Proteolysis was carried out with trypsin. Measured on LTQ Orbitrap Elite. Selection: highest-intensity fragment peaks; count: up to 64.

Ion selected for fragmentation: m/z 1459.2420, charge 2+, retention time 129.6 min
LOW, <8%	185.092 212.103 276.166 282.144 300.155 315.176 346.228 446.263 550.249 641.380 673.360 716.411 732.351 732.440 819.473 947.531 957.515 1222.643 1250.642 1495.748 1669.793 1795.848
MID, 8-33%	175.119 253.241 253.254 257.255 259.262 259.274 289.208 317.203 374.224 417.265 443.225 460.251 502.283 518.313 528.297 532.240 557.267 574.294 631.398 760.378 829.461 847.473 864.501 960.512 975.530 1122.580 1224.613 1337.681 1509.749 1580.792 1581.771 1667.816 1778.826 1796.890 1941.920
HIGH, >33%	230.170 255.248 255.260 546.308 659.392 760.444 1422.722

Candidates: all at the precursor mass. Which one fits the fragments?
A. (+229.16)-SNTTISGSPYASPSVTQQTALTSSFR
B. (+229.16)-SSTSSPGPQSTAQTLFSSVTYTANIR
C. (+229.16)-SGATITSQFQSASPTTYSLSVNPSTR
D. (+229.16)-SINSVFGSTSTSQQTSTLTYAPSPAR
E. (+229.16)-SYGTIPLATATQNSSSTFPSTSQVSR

C; (+229.16)-SGATITSQFQSASPTTYSLSVNPSTR. Matched b and y ions per candidate: 2 for A, 2 for B, 22 for C, 5 for D and 2 for E.

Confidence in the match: 99%
Assignments: y1 at 175.119; y2 at 276.166; y4 at 460.251; y5 at 574.294; y6 at 673.360; y9 at 960.512; y11 at 1224.613; y13 at 1422.722; y14 at 1509.749; y15 at 1580.792; y16 at 1667.816; b1 at 317.203; b2 at 374.224; b4 at 546.308; b5 at 659.392; b6 at 760.444; b7 at 847.473; b8 at 975.530; b9 at 1122.580; b10 at 1250.642; b11 at 1337.681; b13 at 1495.748; y4-NH3 at 443.225; y5-NH3 at 557.267; y17-NH3 at 1778.826; b4-H2O at 528.297; b5-H2O at 641.380; b7-H2O at 829.461; b8-H2O at 957.515; a1 at 289.208; a2 at 346.228; a3 at 417.265; a4 at 518.313; a5 at 631.398; a6 at 732.440; a7 at 819.473; a8 at 947.531; internal SP at 185.092; internal NP at 212.103; internal PTT-H2O at 282.144; internal PTT at 300.155; internal PTTYS at 550.249; cleaved tag at 230.170